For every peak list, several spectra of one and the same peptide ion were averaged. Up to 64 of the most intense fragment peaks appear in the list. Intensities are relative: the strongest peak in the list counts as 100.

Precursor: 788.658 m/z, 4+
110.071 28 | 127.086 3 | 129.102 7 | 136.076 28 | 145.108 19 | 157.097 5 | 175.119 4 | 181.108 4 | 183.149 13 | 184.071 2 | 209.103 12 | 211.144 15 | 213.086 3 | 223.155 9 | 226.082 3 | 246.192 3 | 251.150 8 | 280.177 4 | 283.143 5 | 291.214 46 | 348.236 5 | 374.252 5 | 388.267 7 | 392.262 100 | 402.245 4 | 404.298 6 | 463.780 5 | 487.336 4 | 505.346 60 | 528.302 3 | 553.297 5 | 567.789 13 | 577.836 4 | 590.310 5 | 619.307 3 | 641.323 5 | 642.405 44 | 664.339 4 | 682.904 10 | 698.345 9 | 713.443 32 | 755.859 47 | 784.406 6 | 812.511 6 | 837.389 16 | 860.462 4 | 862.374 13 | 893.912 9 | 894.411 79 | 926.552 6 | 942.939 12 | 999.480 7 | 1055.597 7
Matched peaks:
ion	m/z
imm H	110.071
imm Y	136.076
cleaved tag	145.108
internal-AH-CO	181.108
internal-PL-CO	183.149
internal-AH	209.103
internal-PL	211.144
internal-HI-CO	223.155
internal-HI	251.150
a(1)+	280.177
y(1)+	291.214
y(2)-H2O+	374.252
y(2)+	392.262
y(7)++	463.780
y(3)-H2O+	487.336
y(3)+	505.346
y(8)++	528.302
internal-PLVEN	553.297
b(6)++	567.789
y(9)++	577.836
a(3)+	590.310
b(7)++	641.323
y(4)+	642.405
internal-EDK[+144.1021]F	664.339
y(11)++	682.904
b(8)++	698.345
y(5)+	713.443
b(9)++	755.859
precursor-NH3++++	784.406
y(6)+	812.511
b(10)++	837.389
b(5)+	862.374
b(11)++	894.411
y(7)+	926.552
b(12)++	942.939
b(13)++	999.480
y(8)+	1055.597
Shortlist:
  [+144.1021]-YFYEDK[+144.1021]FNDYNPLVENVAHITK[+144.1021]: 0.99
Matched intensity: 90% | Backbone bonds with an ion: 17 of 21 | Residues the ladder does not order: Y1-D5

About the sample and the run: Organism(s): Plasmodium falciparum. Peptide fragmentation: HCD.